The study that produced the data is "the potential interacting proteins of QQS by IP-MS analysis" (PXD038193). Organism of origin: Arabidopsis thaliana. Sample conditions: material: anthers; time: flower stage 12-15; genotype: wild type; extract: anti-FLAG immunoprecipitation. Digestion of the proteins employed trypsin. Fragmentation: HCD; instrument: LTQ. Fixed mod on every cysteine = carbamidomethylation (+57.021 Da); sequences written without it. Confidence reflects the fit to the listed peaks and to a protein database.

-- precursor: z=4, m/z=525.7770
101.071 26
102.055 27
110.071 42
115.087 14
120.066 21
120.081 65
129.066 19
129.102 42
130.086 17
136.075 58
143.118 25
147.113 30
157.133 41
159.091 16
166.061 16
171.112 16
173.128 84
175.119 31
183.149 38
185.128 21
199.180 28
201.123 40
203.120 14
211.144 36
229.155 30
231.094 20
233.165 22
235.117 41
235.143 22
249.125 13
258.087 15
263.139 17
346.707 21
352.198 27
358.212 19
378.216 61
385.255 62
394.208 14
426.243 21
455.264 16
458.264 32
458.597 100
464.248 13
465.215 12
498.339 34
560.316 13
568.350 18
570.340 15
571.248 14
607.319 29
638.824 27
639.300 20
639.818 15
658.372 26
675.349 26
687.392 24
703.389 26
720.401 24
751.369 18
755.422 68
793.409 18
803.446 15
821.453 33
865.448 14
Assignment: PLFPIAGQPMVHHPISACK [0.90]
PTMs: only the fixed ones; Formula: C96H150N26O23S2; Theoretical neutral mass: 2099.0809 Da; Precursor error: -0.9 ppm; Intensity explained: 23%; Backbone bonds with an ion: 8 of 18; Neutral mass: 2099.079 Da; Residues whose order the peaks leave open: P1-L2, A6-Q8, P9-H13, P14-I15, S16-C18
Peak assignments: 101.07 [Q immonium] | 110.07 [H immonium] | 120.08 [F immonium] | 129.10 [y1-H2O] | 130.09 [y1-NH3] | 147.11 [y1] | 183.15 [a2] | 211.14 [b2] | 358.21 [b3] | 455.26 [b4] | 465.22 [y4] | 568.35 [b5] | 638.82 [y11 2+] | 675.35 [y6]